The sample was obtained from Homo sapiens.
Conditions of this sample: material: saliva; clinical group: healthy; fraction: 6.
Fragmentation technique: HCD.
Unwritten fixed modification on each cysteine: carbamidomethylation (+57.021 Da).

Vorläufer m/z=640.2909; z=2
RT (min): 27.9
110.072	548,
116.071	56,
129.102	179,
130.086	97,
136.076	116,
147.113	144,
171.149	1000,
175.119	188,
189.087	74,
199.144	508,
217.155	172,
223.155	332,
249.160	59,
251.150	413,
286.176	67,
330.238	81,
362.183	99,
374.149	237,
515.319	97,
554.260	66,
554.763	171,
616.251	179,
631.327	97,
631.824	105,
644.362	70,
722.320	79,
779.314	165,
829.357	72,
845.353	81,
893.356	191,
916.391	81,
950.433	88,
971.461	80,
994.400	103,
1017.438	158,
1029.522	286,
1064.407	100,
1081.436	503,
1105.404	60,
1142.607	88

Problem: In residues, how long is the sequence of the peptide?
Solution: Residue count: 11.

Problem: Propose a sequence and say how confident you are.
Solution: {"VVSTNYNQHAM[Oxidation]": "very high"}

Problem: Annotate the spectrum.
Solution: 171.149 a2, 110.072 imm. H, 199.144 b2, 1081.436 y9, 374.149 y3, 893.356 y7, 616.251 y5, 779.314 y6, 1017.438 y9-CH4SO, 136.076 imm. Y, 994.400 y8, 1064.407 y9-NH3, 189.087 internal-ST, 829.357 y7-CH4SO, 286.176 b3

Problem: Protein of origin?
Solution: Neutrophil gelatinase-associated lipocalin (LCN2, P80188), residues 130 to 140.